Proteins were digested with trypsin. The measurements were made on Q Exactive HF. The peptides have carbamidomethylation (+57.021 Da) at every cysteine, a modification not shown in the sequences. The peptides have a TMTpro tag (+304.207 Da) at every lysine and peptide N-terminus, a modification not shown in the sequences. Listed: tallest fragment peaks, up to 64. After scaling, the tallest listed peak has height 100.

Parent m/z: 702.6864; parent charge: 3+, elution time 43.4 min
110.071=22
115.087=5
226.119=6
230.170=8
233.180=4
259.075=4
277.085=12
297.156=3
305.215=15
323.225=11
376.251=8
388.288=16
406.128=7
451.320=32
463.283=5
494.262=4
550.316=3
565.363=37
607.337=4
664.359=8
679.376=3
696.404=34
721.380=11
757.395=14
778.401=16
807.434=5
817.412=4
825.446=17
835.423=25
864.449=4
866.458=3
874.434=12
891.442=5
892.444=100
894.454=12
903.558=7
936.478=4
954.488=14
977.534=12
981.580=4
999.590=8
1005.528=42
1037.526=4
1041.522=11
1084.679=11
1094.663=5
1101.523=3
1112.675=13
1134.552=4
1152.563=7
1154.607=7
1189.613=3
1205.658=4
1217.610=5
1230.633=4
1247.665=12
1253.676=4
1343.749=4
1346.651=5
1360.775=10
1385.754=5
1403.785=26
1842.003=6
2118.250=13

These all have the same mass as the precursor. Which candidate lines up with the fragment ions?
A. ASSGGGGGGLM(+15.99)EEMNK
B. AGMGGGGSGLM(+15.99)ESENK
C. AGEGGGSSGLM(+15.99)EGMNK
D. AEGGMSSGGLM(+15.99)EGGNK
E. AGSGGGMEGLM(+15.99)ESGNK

Option A. Matched fragment ions of the b and y series: 17 for A, 3 for B, 4 for C, 3 for D and 3 for E.

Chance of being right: 0.99
Fragment matches: 259.075 int(M(+15.99)E-H2O) | 277.085 int(M(+15.99)E) | 305.215 cleaved tag | 376.251 b1 | 406.128 int(M(+15.99)EE) | 451.320 y1 | 463.283 b2 | 550.316 b3 | 565.363 y2 | 607.337 b4 | 664.359 b5 | 679.376 y3-NH3 | 696.404 y3 | 721.380 b6 | 778.401 b7 | 807.434 y4-H2O | 817.412 b8-H2O | 825.446 y4 | 835.423 b8 | 864.449 a9 | 874.434 b9-H2O | 892.444 b9 | 936.478 y5-H2O | 954.488 y5 | 977.534 a10 | 1005.528 b10 | 1037.526 y6-CH4SO | 1101.523 y6 | 1134.552 b11-H2O | 1152.563 b11 | 1217.610 b12-CH4SO | 1346.651 b13-CH4SO